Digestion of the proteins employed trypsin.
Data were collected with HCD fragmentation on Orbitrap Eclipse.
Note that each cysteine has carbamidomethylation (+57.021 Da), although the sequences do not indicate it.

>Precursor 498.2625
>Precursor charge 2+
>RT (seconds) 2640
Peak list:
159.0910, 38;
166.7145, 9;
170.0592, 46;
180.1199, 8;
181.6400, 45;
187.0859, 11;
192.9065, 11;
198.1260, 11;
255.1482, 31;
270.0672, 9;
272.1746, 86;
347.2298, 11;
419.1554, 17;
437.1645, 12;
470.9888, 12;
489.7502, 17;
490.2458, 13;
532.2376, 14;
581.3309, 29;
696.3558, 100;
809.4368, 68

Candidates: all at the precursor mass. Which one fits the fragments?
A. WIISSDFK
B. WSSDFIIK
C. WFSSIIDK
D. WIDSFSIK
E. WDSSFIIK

Choice D, WIDSFSIK.

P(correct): 99%
Fragment annotation:
159.09: imm W
272.17: a2
347.23: y3
437.16: int. DSFS
489.75: parent-17(2+)
581.33: y5
696.36: y6
809.44: y7